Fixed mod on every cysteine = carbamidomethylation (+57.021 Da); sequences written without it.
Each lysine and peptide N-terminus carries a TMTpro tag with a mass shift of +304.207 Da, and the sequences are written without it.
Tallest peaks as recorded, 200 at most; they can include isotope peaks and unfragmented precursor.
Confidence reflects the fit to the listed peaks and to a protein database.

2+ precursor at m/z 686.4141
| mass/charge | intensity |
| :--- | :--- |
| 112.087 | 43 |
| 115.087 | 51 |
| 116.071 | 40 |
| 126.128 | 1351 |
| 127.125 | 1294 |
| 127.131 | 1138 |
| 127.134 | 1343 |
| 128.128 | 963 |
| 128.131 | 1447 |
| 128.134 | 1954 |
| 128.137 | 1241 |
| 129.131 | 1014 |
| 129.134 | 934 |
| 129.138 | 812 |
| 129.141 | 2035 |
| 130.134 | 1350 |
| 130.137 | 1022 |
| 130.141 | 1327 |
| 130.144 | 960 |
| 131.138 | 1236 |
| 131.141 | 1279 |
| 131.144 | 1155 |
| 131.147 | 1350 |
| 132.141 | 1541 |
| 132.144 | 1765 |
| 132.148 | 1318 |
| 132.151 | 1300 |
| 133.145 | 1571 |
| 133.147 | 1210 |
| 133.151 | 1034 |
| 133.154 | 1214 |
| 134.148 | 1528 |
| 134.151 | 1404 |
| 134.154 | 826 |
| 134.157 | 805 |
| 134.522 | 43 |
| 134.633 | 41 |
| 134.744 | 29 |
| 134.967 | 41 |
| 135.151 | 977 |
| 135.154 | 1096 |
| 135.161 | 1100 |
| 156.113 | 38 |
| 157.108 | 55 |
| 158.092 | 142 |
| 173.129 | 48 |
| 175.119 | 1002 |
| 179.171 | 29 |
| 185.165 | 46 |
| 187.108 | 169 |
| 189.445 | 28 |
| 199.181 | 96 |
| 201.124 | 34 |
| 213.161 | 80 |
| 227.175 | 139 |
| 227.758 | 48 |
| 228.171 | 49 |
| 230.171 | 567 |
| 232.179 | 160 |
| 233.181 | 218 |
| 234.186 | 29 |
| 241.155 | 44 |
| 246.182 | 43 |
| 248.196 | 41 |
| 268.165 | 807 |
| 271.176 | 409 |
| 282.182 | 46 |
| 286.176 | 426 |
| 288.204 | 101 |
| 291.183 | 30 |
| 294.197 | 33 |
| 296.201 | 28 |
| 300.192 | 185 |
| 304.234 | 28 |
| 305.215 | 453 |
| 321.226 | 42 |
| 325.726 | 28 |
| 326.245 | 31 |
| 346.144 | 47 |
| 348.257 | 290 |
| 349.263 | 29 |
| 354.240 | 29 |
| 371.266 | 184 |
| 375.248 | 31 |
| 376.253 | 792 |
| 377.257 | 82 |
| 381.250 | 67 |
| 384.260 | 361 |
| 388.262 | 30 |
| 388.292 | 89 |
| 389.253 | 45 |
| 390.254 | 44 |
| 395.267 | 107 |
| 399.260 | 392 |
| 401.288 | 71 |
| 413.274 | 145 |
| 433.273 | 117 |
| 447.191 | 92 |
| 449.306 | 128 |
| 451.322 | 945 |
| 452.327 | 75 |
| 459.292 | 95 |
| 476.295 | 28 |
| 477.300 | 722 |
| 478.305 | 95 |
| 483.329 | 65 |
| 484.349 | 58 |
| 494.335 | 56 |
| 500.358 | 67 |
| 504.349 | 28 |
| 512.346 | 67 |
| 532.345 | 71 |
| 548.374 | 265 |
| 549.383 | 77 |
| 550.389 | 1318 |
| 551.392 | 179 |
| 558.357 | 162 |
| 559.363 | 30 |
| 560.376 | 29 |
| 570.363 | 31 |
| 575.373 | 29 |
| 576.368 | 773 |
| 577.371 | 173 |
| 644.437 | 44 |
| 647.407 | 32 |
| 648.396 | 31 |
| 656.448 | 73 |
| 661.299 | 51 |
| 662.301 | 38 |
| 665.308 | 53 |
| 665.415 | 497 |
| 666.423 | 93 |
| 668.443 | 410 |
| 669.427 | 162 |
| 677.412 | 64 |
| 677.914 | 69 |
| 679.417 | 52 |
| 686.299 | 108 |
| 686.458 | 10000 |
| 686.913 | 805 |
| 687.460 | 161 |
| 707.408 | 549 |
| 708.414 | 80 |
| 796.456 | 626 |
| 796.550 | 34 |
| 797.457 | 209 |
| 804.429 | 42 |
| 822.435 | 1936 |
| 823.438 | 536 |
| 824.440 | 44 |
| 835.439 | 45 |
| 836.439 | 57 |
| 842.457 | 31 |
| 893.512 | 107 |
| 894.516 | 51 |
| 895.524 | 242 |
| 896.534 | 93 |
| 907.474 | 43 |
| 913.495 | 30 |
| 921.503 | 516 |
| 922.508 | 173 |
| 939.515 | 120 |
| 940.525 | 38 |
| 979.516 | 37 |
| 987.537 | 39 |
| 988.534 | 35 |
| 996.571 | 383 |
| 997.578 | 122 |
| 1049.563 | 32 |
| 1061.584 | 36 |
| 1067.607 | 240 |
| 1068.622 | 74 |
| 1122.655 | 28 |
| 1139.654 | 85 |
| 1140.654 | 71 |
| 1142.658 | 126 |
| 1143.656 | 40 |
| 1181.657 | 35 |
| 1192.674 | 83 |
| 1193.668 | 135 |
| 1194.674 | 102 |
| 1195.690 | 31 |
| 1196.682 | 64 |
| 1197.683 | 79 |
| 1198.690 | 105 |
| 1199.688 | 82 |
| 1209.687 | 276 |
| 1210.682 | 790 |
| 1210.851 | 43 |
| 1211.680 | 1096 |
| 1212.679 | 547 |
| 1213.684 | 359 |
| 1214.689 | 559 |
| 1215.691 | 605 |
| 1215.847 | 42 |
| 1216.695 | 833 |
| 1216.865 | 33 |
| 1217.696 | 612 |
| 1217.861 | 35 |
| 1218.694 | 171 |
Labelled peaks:
451.32 y1 +K
550.39 y2 +V
665.42 y3 +D
796.46 y4 +M
895.52 y5 +V
996.57 y6 +T
376.25 b1 +A
477.30 b2 +T
576.37 b3 +V
707.41 b4 +M
822.44 b5 +D
921.50 b6 +V
647.41 y3-H2O
459.29 b2-H2O
558.36 b3-H2O
804.43 b5-H2O
348.26 a1
449.31 a2
548.37 a3
679.42 a4
893.51 a6
677.41 prec-H2O++
173.13 int TV-CO
201.12 int TV
346.14 int VMD
447.19 int TVMD
305.22 whole tag
126.13 reporter ion
127.13 reporter ion
127.13 reporter ion
127.13 reporter ion
128.13 reporter ion
128.13 reporter ion
128.13 reporter ion
128.14 reporter ion
129.13 reporter ion
129.13 reporter ion
129.14 reporter ion
129.14 reporter ion
130.13 reporter ion
130.14 reporter ion
130.14 reporter ion
130.14 reporter ion
131.14 reporter ion
131.14 reporter ion
131.14 reporter ion
131.15 reporter ion
132.14 reporter ion
132.14 reporter ion
132.15 reporter ion
132.15 reporter ion
133.15 reporter ion
133.15 reporter ion
133.15 reporter ion
133.15 reporter ion
134.15 reporter ion
134.15 reporter ion
134.15 reporter ion
134.16 reporter ion
135.15 reporter ion
135.15 reporter ion
135.16 reporter ion
349.26 a1 isotope
377.26 b1 isotope
452.33 y1 isotope
478.31 b2 isotope
551.39 y2 isotope
559.36 b3-H2O isotope
577.37 b3 isotope
666.42 y3 isotope
677.91 prec-H2O++ isotope
708.41 b4 isotope
797.46 y4 isotope
823.44 b5 isotope
824.44 b5 2nd isotope
894.52 a6 isotope
896.53 y5 isotope
922.51 b6 isotope
997.58 y6 isotope
Ranking:
#1 ATVMDVK (0.99)
Modifications: only the fixed ones
Monoisotopic mass: 1370.8089 Da
Precursor mass error: +3.5 ppm
Intensity explained: 67%
Source protein: Replication protein A 70 kDa DNA-binding subunit (RPA1, P27694)
Residues: 589-595
Protein's organism: Homo sapiens
Precursor neutral mass: 1370.814 Da
Residues the ladder does not order: none

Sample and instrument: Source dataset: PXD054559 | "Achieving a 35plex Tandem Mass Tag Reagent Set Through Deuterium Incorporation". Source organism: Homo sapiens. Recorded for this sample: material: cells. The peptides result from digestion with trypsin. Precursors were fragmented using HCD.